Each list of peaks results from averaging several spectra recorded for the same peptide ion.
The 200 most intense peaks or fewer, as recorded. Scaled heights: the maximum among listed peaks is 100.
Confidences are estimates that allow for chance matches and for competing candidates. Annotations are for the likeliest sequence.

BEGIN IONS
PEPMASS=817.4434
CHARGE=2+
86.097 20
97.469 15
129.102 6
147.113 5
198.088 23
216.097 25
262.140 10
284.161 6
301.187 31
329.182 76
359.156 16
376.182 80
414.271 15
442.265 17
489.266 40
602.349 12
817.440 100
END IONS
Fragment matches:
- 147.113: y1 +K
- 262.140: y2 +D
- 489.266: y4 +NL
- 216.097: b2 +TN
- 329.182: b3 +I
- 442.265: b4 +L
- 129.102: y1-H2O
- 198.088: b2-H2O
- 301.187: a3
- 414.271: a4
- 817.440: p++
- 376.182: internal VEF
- 86.097: Imm-L/I
Candidate: TNILVEFASLGNLDK (90%)
Molecular formula: C73H120N18O24 | Calculated monoisotopic mass: 1632.8723 Da | Intensity explained: 90% | Bond coverage: 6 of 14

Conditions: Source species: Escherichia coli. These are HCD spectra.